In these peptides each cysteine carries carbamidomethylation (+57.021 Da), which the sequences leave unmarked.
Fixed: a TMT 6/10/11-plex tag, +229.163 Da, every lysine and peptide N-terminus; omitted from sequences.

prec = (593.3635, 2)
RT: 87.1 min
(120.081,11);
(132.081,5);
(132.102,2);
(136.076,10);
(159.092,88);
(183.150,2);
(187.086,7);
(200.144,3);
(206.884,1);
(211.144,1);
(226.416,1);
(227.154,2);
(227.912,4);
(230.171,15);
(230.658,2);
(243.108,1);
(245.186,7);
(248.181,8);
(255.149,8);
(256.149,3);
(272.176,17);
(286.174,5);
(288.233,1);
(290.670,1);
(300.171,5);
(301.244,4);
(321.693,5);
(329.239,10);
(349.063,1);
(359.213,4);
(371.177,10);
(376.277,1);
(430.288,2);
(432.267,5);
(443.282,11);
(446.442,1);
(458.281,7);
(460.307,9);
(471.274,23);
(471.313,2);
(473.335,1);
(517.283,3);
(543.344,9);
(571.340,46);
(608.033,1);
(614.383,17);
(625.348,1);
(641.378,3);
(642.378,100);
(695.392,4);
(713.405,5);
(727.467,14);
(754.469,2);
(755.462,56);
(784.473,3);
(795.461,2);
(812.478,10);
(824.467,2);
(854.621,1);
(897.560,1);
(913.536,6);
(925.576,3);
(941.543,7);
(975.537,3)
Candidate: VNQAIWLL - 0.99
Calculated monoisotopic mass: 1184.7120 Da
Error: +0.3 ppm
Share of listed intensity explained: 68%
Protein's organism: Homo sapiens
Order not shown by the fragments: none
Identified fragments:
y1	132.10
y2	245.19
b1	329.24
b2	443.28
b3	571.34
b4	642.38
b5	755.46
b6	941.54
b4-NH3	625.35
a1	301.24
a3	543.34
a4	614.38
a5	727.47
int(NQ)	243.11
int(IW-CO)	272.18
int(IW)	300.17
imm. W	159.09
tag ion	230.17

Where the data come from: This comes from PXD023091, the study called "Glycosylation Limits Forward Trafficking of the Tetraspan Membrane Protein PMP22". organism=Homo sapiens. Recorded for this sample: strain: HEK293; material: cell lysate; treatment: anti-myc co-immunoprecipitation (PMP22 bait); extract: anti-myc immunoprecipitate; method: TMT 6-plex, MudPIT LC-MS/MS. The digesting enzyme was trypsin. Fragmentation by HCD.